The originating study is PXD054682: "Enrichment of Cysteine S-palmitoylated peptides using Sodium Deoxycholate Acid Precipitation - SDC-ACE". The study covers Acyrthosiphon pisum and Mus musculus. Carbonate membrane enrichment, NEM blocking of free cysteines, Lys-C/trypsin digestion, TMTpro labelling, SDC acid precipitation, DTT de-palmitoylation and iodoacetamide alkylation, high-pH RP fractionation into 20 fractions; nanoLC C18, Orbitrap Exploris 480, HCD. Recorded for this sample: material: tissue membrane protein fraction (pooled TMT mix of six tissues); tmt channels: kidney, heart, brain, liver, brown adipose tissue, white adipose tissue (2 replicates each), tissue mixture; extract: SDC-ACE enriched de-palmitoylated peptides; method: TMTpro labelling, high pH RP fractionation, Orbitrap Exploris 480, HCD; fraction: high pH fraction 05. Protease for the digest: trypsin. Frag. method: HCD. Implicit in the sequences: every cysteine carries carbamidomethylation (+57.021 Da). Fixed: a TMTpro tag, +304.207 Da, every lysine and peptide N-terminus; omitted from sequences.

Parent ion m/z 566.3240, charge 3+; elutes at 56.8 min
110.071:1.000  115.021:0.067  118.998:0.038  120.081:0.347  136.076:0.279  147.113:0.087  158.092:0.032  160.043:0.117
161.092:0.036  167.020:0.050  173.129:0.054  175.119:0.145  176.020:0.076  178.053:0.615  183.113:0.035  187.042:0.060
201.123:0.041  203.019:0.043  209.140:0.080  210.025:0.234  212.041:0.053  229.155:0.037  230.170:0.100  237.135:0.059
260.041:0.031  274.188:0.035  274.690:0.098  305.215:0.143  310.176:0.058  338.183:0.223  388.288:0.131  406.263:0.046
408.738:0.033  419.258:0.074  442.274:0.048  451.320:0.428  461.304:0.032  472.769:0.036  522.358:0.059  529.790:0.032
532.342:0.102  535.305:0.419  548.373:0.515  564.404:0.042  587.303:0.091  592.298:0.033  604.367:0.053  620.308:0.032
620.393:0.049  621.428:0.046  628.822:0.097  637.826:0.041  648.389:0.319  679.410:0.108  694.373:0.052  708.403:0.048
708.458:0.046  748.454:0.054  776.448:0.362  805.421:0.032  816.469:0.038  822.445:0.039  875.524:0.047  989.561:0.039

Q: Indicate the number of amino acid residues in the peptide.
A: It has 9 residues.

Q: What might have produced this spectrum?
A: TEIQVNCPK
Match confidence: 0.99

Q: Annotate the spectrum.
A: 274.690 [y2 2+], 305.215 [intact tag], 406.263 [b1], 451.320 [y1], 535.305 [b2], 548.373 [y2], 620.393 [a3], 648.389 [b3], 708.403 [y3], 748.454 [a4], 776.448 [b4], 805.421 [y4-NH3], 822.445 [y4], 875.524 [b5], 989.561 [b6]